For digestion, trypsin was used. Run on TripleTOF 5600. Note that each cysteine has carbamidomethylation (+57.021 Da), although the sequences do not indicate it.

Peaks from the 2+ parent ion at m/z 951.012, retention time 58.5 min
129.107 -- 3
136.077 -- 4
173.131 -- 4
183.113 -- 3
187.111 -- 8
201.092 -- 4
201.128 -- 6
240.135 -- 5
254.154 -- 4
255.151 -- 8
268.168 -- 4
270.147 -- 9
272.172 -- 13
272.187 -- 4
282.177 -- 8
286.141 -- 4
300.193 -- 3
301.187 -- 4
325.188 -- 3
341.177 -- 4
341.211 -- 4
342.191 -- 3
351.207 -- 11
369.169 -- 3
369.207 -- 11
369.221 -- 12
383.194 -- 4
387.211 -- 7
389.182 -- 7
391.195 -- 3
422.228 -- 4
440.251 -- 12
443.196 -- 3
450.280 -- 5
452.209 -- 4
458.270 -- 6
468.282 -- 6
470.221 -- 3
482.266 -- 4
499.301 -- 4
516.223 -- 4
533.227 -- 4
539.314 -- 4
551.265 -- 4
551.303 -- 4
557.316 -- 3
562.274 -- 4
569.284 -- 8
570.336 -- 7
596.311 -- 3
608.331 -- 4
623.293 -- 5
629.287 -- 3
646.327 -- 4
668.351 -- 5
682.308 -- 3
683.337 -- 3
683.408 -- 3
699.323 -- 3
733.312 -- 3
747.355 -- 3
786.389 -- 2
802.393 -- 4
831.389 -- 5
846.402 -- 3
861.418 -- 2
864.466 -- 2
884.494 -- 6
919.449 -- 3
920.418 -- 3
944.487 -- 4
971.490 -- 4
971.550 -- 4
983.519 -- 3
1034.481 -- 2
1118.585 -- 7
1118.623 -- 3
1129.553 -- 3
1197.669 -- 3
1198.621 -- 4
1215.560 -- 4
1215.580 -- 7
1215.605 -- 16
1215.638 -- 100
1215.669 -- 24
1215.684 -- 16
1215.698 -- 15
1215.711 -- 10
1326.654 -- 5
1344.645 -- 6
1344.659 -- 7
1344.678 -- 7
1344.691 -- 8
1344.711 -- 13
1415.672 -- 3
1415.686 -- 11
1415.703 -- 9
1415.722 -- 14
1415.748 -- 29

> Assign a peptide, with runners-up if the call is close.
VTVSVAEPFSSNIANIPR (99%)

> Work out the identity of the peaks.
173.131 a2 | 183.113 b2-H2O | 272.172 y2 | 282.177 b3-H2O | 300.193 b3 | 325.188 int(NIP) | 369.207 b4-H2O | 468.282 b5-H2O | 482.266 y4-NH3 | 499.301 y4 | 539.314 b6-H2O | 570.336 y5 | 608.331 y11++ | 668.351 b7-H2O | 683.408 y6 | 884.494 y8 | 1118.585 y10 | 1198.621 y11-NH3 | 1215.638 y11 | 1326.654 y12-H2O | 1344.691 y12 | 1415.722 y13

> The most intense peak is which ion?
m/z 1215.638 represents y11, namely the last 11 residues (PFSSNIANIPR), charge 1+.

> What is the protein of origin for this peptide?
Testicular spindle-associated protein SHCBP1L (Shcbp1l, Q3TTP0), residues 186 to 203.